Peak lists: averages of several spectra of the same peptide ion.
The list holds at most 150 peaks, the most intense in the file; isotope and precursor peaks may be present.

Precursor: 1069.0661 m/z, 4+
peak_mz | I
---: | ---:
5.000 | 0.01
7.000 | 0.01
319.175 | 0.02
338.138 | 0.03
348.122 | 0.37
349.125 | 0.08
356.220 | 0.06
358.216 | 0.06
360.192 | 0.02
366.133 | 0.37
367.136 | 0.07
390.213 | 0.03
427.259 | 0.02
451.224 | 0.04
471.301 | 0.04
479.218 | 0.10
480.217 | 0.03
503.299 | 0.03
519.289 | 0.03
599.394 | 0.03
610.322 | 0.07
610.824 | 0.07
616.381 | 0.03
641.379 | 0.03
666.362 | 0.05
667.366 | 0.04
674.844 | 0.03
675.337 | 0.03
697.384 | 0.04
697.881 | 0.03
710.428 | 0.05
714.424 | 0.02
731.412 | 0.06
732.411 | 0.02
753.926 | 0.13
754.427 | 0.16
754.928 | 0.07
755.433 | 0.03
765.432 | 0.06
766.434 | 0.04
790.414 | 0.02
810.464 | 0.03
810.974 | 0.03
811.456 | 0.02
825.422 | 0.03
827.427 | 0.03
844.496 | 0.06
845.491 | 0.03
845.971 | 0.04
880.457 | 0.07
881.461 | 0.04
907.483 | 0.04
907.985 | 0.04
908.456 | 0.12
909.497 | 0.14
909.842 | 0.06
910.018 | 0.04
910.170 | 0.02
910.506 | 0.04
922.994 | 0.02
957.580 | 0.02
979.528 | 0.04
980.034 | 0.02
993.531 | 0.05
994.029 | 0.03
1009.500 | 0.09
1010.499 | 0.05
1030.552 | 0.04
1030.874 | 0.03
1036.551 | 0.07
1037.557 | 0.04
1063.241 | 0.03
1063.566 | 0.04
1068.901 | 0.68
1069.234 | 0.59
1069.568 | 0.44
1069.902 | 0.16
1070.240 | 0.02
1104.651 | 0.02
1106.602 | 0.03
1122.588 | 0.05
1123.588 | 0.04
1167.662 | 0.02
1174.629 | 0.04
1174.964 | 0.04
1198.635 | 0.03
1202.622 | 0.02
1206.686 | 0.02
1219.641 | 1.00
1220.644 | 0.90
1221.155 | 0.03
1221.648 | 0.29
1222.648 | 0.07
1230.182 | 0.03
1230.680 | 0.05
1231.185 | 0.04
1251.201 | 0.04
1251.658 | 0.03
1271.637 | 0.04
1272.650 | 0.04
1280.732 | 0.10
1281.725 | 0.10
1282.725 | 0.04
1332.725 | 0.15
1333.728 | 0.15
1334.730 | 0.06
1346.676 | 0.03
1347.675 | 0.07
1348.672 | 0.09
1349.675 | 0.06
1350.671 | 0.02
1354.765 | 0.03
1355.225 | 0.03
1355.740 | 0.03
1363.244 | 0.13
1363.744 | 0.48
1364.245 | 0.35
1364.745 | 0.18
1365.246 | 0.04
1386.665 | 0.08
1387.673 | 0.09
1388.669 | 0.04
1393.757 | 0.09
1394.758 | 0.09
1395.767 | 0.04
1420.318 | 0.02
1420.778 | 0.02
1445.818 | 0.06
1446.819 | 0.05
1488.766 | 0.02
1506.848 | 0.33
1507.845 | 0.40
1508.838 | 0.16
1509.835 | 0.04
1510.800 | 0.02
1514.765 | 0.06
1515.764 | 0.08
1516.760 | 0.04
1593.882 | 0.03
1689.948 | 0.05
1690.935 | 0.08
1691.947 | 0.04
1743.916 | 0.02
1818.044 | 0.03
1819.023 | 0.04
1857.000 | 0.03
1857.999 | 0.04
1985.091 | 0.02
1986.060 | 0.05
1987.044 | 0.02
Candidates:
  AAEGIAPKPLDANQMAALVELLKN[+0.9840]PPAGEEEFLLDLLTNR: 60%
  AAEGIAPKPLDAN[+0.9840]QMAALVELLKNPPAGEEEFLLDLLTNR: 25%
Positional isomers that this scan does not fully resolve.
Protein's organism: Escherichia coli
Peaks accounted for, taking the likeliest candidate:
m/z 390.213: y3
m/z 503.299: y4
m/z 610.322: b7
m/z 616.381: y5
m/z 731.412: y6
m/z 732.411: y6 isotope
m/z 825.422: b17++
m/z 844.496: y7
m/z 845.491: y7 isotope
m/z 907.483: y16++
m/z 907.985: y16++ isotope
m/z 922.994: b19-NH3++
m/z 957.580: y8
m/z 1104.651: y9
m/z 1230.680: b24++
m/z 1231.185: b24++ isotope
m/z 1363.244: b27++

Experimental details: Origin (species): Escherichia coli. Note that fragmentation was by HCD.